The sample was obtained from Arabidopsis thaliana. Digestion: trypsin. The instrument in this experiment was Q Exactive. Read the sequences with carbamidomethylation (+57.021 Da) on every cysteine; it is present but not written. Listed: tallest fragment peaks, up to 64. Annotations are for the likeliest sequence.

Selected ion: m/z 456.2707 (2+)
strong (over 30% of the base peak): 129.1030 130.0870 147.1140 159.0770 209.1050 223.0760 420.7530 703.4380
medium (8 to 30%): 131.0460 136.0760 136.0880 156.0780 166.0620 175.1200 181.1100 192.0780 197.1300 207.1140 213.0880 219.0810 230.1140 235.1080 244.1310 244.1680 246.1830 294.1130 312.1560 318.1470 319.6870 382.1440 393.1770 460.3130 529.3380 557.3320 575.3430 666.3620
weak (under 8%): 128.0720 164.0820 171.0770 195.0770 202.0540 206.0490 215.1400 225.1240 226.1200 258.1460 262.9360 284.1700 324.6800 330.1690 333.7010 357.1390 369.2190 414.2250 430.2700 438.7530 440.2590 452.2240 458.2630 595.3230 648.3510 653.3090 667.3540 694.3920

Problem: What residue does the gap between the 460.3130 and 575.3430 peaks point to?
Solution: Gap: 115.0300 | Match: aspartate (D) | Residue mass: 115.0269

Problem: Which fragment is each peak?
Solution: 147.11 is y1 +K; 246.18 is y2 +V; 460.31 is y4 +TL; 575.34 is y5 +D; 703.44 is y6 +K; 420.75 is y7 2+ +H; 209.11 is b2 +AH; 452.22 is b4 +KD; 666.36 is b6 +TL; 129.10 is y1-H2O; 130.09 is y1-NH3; 557.33 is y5-H2O; 648.35 is b6-H2O; 324.68 is b6-H2O 2+; 181.11 is a2; 312.16 is int DTL-H2O; 330.17 is int DTL; 458.26 is int KDTL

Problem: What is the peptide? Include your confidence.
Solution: AHKDTLVK
Probability: 0.99

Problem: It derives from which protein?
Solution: Phosphoenolpyruvate carboxykinase (ATP) 1 (PCK1, Q9T074), residues 630 to 637 (shared; other genes: 3).

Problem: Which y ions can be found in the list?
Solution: y1, y2, y4, y5, y6 and y7.